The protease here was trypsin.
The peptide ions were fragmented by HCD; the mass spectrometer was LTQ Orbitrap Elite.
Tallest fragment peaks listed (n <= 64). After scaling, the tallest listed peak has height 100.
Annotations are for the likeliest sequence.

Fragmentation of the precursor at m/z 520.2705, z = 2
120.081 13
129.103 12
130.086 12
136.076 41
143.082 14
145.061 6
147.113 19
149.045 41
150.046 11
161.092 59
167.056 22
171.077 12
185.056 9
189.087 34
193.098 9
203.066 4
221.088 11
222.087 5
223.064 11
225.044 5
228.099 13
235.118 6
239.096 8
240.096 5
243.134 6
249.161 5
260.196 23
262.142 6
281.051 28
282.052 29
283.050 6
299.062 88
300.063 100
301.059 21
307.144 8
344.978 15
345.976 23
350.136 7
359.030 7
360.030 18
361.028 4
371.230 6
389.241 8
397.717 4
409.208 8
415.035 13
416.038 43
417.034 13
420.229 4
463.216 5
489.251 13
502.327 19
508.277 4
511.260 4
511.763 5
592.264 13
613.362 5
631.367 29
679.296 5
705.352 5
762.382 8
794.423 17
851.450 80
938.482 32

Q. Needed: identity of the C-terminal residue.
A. Lysine, written K.

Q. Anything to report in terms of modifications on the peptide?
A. No.

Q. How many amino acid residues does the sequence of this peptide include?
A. 9 amino acid residues.

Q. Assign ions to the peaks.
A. y7 at 851.45, a2 at 161.09, immonium Y at 136.08, b2 at 189.09, y8 at 938.48, y5 at 631.37, y2 at 260.20, y1 at 147.11, y4 at 502.33, y6 at 794.42, b3-H2O at 228.10, y1-NH3 at 130.09, b2-H2O at 171.08, y1-H2O at 129.10, y3 at 389.24, internal-GYE at 350.14, y3-H2O at 371.23, internal-GYEL at 463.22, y5-H2O at 613.36, precursor-NH3²⁺ at 511.76, precursor-H2O²⁺ at 511.26, y6²⁺ at 397.72

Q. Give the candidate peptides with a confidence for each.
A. TSGYELEIK (prob. 99%)

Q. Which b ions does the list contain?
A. b2.

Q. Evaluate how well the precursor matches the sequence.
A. Calculated m/z 520.2689 implies an error of +3.0 ppm.

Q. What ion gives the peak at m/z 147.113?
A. Ion: y1. m/z: 147.113. Corresponds to the last residue (K), charge 1+.

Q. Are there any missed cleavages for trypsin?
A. The peptide contains none.